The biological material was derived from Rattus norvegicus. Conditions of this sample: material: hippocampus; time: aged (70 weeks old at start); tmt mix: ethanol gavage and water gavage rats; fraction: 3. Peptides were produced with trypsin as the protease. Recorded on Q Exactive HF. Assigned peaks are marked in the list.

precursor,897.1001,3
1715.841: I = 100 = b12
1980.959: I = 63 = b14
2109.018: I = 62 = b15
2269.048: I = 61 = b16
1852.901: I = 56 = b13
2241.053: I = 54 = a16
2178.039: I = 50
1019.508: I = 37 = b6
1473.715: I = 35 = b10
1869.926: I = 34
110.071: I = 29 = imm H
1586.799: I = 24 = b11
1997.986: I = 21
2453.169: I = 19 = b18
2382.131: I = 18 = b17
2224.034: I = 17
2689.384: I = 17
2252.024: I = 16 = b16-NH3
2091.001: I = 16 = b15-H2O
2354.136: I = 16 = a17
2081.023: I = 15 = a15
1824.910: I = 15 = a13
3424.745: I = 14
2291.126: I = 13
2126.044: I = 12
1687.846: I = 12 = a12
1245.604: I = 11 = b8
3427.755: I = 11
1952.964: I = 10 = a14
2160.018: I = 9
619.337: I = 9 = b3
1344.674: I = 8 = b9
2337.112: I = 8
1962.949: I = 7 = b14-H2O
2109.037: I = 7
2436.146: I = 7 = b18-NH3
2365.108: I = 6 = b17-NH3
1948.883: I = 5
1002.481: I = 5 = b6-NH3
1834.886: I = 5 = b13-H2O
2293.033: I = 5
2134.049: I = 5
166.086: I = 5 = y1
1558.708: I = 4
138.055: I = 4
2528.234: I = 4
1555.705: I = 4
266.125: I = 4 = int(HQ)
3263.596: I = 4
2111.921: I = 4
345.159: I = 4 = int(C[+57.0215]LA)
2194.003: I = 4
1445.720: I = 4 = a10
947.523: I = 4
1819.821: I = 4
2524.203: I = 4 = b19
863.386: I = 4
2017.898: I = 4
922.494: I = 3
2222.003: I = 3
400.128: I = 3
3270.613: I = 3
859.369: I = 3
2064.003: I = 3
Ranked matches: {"[+304.2071]-QGEERDPEVELEHQQC[+57.0215]LAAF": 0.99}
Modifications: a TMTpro tag on the N-terminus and carbamidomethylation on C16
Monoisotopic mass: 2688.2774 Da
Precursor mass error: +0.4 ppm
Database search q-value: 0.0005
Protein's organism: Rattus norvegicus
Precursor neutral mass: 2688.278 Da
Specificity: one end was not made by the enzyme